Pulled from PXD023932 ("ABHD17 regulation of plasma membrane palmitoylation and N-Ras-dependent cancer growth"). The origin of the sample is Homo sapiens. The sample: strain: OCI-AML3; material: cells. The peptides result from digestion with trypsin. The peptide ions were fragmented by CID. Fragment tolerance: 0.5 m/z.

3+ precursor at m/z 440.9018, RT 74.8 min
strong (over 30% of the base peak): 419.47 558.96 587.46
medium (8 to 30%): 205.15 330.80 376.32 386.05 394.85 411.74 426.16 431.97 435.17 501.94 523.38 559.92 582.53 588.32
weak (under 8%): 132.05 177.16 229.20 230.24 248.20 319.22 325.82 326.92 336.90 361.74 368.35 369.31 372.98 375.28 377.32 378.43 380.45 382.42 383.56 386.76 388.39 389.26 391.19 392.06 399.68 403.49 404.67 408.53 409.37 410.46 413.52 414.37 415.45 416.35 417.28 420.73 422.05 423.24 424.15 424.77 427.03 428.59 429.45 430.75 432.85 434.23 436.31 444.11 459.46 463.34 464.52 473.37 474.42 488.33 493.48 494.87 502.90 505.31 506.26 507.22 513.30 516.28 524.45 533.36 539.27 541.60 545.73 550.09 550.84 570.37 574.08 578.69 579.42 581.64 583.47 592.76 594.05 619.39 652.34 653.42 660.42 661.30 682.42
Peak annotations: a2 = 177.16; b2 = 205.15; b3 = 319.22; y3^2+ = 330.80; y1 = 376.32; y1 M+1 = 377.32; y4^2+ = 394.85; b4 = 434.23; precursor-18^3+ = 435.17; y6^2+ = 501.94; y2 = 523.38; y2 M+1 = 524.45; y7^2+ = 558.96; y8^2+ = 587.46; y3 = 660.42
Assignment: FGNDVQHFK[+229.1629] [confident]
Calculated mass: 1319.6825 Da | Error: +0.8 ppm | Share of listed intensity explained: 47% | Bonds covered: 8 of 8 | Species: Homo sapiens | Neutral mass: 1319.684 Da | Order not shown by the fragments: none